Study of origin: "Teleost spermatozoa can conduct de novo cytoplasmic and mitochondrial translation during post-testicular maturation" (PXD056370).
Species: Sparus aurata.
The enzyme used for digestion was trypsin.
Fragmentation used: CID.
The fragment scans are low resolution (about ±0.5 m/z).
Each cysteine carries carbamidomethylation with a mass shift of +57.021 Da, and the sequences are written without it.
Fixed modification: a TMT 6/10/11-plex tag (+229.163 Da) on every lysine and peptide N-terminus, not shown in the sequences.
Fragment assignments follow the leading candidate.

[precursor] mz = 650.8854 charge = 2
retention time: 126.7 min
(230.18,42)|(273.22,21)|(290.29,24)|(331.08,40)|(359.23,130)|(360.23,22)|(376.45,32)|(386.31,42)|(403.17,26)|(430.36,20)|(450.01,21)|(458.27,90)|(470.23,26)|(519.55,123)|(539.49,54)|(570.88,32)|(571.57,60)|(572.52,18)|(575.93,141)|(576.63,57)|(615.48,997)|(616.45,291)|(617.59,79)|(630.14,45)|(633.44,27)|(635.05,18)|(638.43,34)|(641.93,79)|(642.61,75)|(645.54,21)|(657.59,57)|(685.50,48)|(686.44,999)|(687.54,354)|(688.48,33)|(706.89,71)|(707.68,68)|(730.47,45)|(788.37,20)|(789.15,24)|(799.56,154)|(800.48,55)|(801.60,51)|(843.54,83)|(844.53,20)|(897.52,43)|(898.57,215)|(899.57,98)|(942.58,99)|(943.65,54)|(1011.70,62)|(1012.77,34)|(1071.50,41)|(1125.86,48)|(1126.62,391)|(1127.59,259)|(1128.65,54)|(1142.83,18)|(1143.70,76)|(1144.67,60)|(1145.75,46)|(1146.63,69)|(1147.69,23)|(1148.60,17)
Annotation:
y2 +DR 290.29
y3 +L 403.17
y5 +LV 615.48
y6 +D 730.47
y7 +I 843.54
y8 +V 942.58
b1 +E 359.23
b2 +V 458.27
b4 +ID 686.44
b5 +L 799.56
b6 +V 898.57
b7 +L 1011.70
b8 +D 1126.62
y2-NH3 273.22
y3-NH3 386.31
a2 430.36
p-H2O^2 641.93
b1 13C 360.23
y5 13C 616.45
b4 13C 687.54
b5 13C 800.48
y7 13C 844.53
b6 13C 899.57
y8 13C 943.65
b7 13C 1012.77
b8 13C 1127.59
Assignment: EVIDLVLDR
Estimated confidence: confident, 99%
Modifications: only the fixed ones
Calculated monoisotopic mass: 1299.7601 Da
Error: -3.0 ppm
Intensity explained: 72%
Neutral mass: 1299.756 Da
Stretches of unproven order: none